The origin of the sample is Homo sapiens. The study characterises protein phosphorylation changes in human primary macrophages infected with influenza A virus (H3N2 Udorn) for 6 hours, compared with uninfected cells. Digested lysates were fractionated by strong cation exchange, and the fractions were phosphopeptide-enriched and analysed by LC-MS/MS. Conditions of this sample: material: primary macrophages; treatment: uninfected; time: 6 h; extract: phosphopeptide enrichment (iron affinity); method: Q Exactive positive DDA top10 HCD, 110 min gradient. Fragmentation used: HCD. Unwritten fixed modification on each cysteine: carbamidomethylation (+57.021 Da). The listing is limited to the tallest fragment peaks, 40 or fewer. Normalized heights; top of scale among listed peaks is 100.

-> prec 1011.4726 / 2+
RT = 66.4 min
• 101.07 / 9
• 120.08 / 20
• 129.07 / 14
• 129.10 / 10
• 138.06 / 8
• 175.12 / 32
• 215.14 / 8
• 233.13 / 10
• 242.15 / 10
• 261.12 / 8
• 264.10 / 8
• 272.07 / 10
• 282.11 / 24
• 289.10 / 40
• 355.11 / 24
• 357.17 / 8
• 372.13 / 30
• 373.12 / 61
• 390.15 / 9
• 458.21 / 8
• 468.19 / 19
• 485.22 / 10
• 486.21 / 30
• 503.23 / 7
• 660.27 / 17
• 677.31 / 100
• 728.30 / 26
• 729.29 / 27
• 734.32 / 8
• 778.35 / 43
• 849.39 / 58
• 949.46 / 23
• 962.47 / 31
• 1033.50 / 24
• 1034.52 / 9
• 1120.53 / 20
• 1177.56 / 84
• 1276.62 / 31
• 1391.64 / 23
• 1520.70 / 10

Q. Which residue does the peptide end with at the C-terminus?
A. Arginine, written R.

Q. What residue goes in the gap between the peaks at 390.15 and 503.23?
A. A gap of 113.08 fits leucine or isoleucine (L/I), residue mass 113.08.

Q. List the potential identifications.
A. QCTLQDVGSALATPCSSAR, 99%

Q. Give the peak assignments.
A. y_1 (175.12); y_6 (677.31); y_7 (778.35); y_8 (849.39); y_9 (962.47); y_10 (1033.50); y_11 (1120.53); y_12 (1177.56); y_13 (1276.62); y_14 (1391.64); b_2 (289.10); b_3 (390.15); b_4 (503.23); y_6-NH3 (660.27); b_2-NH3 (272.07); b_3-H2O (372.13); b_3-NH3 (373.12); b_4-H2O (485.22); b_4-NH3 (486.21); b_6-H2O (728.30); b_6-NH3 (729.29); a_1 (101.07); int TL (215.14); int LQ (242.15); int LQD (357.17)